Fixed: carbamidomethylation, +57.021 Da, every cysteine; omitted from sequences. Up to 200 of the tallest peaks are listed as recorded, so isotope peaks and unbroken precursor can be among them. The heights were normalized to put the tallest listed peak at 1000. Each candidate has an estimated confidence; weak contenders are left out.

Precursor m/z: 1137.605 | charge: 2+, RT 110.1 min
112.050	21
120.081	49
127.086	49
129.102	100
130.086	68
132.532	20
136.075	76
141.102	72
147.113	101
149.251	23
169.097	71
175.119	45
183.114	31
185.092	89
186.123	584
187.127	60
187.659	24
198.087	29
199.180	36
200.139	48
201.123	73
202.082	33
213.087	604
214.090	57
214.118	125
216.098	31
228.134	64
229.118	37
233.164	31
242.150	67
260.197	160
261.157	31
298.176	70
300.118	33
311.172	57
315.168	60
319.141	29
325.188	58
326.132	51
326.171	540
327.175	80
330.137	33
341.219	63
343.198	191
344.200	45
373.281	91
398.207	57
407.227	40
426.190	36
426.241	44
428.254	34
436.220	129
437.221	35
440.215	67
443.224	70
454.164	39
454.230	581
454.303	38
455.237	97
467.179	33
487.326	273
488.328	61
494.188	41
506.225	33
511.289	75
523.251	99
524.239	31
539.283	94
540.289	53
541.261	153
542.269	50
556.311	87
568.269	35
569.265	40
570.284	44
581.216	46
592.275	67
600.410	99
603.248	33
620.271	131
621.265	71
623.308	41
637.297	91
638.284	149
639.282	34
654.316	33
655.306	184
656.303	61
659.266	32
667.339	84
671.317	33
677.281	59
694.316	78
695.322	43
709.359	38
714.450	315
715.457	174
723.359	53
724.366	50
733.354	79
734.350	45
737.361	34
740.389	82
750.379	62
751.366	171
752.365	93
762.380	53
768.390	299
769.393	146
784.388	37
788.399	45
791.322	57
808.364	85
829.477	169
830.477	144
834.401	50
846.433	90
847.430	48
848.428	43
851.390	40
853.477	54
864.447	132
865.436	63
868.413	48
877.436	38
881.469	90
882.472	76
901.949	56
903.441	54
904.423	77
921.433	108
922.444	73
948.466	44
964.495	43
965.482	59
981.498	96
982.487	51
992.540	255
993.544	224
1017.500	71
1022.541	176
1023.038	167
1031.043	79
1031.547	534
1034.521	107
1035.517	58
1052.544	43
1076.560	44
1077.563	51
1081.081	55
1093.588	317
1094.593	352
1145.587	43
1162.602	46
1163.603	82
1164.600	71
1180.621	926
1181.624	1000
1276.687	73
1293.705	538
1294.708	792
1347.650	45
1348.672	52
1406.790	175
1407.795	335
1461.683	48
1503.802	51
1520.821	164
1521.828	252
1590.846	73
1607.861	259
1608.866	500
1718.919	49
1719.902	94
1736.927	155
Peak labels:
y_1-H2O 129.102
y_1-NH3 130.086
imm. Y 136.075
y_1 147.113
LS-H2O internal 183.114
PD-CO internal 185.092
a_2 186.123
a_2 M+1 187.127
QS-H2O internal 198.087
NL-CO internal 200.139
LS internal 201.123
SN internal 202.082
PD internal 213.087
PD internal M+1 214.090
b_2 214.118
QS internal 216.098
NL internal 228.134
DL internal 229.118
LQ internal 242.150
y_2 260.197
b_3 311.172
SNL internal 315.168
PDL internal 326.171
PDL internal M+1 327.175
NLL internal 341.219
y_3 373.281
LQSN internal 443.224
PDLQ internal 454.230
LNLL internal 454.303
PDLQ internal M+1 455.237
STYD internal 467.179
y_4 487.326
y_4 M+1 488.328
TYDN internal 494.188
YDNL internal 506.225
a_5 511.289
b_5 539.283
b_5 M+1 540.289
PDLQS internal 541.261
PDLQS internal M+1 542.269
y_5 600.410
PDLQSN internal 655.306
b_6 667.339
y_6 714.450
y_6 M+1 715.457
y_7 829.477
y_7 M+1 830.477
b_8-NH3 851.390
b_8 868.413
b_9 981.498
y_8 992.540
y_8 M+1 993.544
y_18-NH3 2+ 1022.541
y_18-NH3 2+ M+1 1023.038
y_18 2+ 1031.043
b_10-NH3 1077.563
y_9 1093.588
b_10 1094.593
y_10-H2O 1162.602
b_11-H2O 1163.603
b_11-H2O M+1 1164.600
y_10 1180.621
b_11 1181.624
y_11-NH3 1276.687
y_11 1293.705
y_11 M+1 1294.708
y_12 1406.790
y_13-NH3 1503.802
y_13 1520.821
y_13 M+1 1521.828
y_14-NH3 1590.846
y_14 1607.861
y_14 M+1 1608.866
Likeliest peptide: NVPDLQSNLLSTYDNLNLLK
Confidence in the match: 99%
Share of listed intensity explained: 64%
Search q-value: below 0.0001
Protein: Zinc metalloprotease egy2 (KIW84_021136, A0A9D4YCN1)
Position in protein: 251-270
Species: Pisum sativum
Residues whose order the peaks leave open: N1-V2, D4-L5

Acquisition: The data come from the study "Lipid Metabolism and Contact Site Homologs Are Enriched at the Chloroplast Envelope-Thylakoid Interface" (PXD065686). The sample comes from Lathyrus oleraceus. Sample conditions: material: chloroplast membrane fraction; extract: sucrose gradient membrane fraction, in-gel tryptic digest. The proteins had been digested by trypsin. Source instrument: Orbitrap Eclipse.